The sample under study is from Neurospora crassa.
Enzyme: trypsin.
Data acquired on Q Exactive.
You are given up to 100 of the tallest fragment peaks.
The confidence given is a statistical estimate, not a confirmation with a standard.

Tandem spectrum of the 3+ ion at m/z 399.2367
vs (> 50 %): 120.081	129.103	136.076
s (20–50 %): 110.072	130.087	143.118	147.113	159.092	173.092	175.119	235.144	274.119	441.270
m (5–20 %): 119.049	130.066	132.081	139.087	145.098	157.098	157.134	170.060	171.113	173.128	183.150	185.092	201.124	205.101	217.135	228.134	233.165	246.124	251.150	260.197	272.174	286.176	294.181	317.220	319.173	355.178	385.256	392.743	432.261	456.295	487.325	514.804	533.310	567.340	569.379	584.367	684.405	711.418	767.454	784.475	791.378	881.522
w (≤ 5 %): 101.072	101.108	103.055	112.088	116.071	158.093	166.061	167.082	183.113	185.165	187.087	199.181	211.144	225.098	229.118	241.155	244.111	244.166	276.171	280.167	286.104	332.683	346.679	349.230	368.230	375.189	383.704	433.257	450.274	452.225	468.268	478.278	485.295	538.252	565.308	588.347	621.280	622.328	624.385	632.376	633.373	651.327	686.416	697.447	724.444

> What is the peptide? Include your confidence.
KWGLSHGIGLK (high)

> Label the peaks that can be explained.
147.113 is y1 | 260.197 is y2 | 317.220 is y3 | 487.325 is y5 | 244.166 is y5^2+ | 624.385 is y6 | 711.418 is y7 | 881.522 is y9 | 441.270 is y9^2+ | 158.093 is b2^2+ | 383.704 is b7^2+ | 129.103 is y1-18 | 130.087 is y1-17 | 432.261 is y9-18^2+ | 355.178 is b3-17 | 346.679 is b6-17^2+ | 375.189 is b7-17^2+ | 101.108 is a1 | 228.134 is internal GIG | 110.072 is imm. H | 159.092 is imm. W

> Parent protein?
Pyruvate kinase (ace-8, Q7RVA8), residues 478 to 488.

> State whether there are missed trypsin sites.
1, on the C-terminal side of K1.